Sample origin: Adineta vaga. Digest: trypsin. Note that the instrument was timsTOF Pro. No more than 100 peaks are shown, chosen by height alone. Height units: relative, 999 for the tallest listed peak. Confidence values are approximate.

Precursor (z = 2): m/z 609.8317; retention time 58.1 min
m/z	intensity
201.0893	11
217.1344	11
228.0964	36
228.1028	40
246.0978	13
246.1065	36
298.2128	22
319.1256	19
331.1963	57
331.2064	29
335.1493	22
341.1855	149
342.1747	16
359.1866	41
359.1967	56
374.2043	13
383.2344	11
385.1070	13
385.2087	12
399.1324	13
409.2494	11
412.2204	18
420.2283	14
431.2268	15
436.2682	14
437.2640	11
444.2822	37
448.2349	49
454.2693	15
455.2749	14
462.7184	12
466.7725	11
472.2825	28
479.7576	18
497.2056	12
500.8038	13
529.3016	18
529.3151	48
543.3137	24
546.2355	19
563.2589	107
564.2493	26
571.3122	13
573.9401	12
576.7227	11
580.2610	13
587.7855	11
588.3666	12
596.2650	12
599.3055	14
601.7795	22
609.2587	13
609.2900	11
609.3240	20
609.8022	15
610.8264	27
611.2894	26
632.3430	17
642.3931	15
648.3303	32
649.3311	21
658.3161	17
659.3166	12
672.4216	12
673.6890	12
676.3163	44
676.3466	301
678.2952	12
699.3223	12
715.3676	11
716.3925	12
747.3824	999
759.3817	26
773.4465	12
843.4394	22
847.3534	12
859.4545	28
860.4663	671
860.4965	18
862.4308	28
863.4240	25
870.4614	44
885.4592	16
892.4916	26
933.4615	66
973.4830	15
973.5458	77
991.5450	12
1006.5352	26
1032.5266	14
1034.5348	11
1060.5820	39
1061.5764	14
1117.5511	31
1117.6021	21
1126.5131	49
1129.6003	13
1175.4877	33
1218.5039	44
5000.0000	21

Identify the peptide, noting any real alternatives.
TGSIIAIDLC[+57.0215]R (prob. 99%)

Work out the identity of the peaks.
747.38 y6, 860.47 y7, 676.35 y5, 341.19 b4-H2O, 563.26 y4, 973.55 y8, 331.20 a4, 359.20 b4, 448.23 y3, 1060.58 y9, 444.28 a5, 246.11 b3, 228.10 b3-H2O, 472.28 b5, 543.31 b6, 298.21 IIA internal, 335.15 y2, 843.44 y7-NH3, 1117.60 y10, 546.24 y4-NH3, 454.27 b5-H2O, 1061.58 y9 M+1

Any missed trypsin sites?
No, none.

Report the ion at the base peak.
Peak at m/z 747.3824, assigned y6: the last 6 residues (AIDLCR), charge 1+.

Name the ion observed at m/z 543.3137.
What appears at m/z 543.3137 is b6, namely the first 6 residues (TGSIIA), charge 1+.

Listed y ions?
y2, y3, y4, y5, y6, y7, y8, y9 and y10.